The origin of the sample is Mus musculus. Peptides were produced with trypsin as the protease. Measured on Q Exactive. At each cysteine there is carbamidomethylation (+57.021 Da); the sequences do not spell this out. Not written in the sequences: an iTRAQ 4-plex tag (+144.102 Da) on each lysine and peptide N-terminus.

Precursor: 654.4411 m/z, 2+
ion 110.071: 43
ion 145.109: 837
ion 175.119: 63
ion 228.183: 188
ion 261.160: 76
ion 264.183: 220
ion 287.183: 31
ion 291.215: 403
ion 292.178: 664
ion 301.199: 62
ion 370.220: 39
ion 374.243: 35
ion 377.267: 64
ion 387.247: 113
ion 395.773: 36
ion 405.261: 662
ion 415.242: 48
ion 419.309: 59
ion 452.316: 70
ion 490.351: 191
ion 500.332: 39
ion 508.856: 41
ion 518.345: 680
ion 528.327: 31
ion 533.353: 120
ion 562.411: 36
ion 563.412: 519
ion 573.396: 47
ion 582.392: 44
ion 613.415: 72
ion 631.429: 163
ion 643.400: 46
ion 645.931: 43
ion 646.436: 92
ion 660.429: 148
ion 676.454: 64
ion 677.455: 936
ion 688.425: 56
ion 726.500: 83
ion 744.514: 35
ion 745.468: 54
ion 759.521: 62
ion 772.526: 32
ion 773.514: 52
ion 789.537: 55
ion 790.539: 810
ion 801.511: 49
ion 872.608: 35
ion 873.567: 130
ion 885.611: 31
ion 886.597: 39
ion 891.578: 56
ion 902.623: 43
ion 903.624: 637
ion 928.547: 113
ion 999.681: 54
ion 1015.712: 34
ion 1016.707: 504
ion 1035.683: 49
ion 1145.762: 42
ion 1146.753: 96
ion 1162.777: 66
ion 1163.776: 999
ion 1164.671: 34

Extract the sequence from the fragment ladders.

Precursor at m/z 654.4411 and 2+, hence neutral mass 1306.868 Da.

y ladder, starting at 19.018 for water plus a proton, read from the C-terminus:
y1 291.215: +272.197 = K(+144.10)
y2 563.412: +272.197 = K(+144.10)
y3 677.455: +114.043 = N
y4 790.539: +113.084 = L/I
y5 903.624: +113.085 = L/I
y6 1016.707: +113.083 = L/I
Mass difference, last y ion to MH+: 291.17 = F with the terminal +144.10

With a proton (1.007) as the starting point, the b ladder from the N-terminus reads:
b1 292.178: +291.171 = F with the terminal +144.10
b2 405.261: +113.083 = L/I
b3 518.345: +113.084 = L/I
b4 631.429: +113.084 = L/I
b5 745.468: +114.039 = N
Interval from the last b ion to the full peptide (MH+ less H2O): 544.40 = tentatively K(+144.10) + K(+144.10)

Sequence matched: FLLINKK (theoretical mass 1306.870 Da). Telling L from I takes more than these masses.

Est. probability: 98%
What each peak is:
y1 291.215
y2 563.412
y3 677.455
y4 790.539
y4 2+ 395.773
y5 903.624
y5 2+ 452.316
y6 1016.707
y6 2+ 508.856
b1 292.178
b2 405.261
b3 518.345
b4 631.429
b5 745.468
y3-NH3 660.429
y4-H2O 772.526
y4-NH3 773.514
y5-NH3 886.597
y6-NH3 999.681
b2-H2O 387.247
b3-H2O 500.332
b4-H2O 613.415
a1 264.183
a2 377.267
a3 490.351
precursor-NH3 2+ 645.931
intact tag 145.109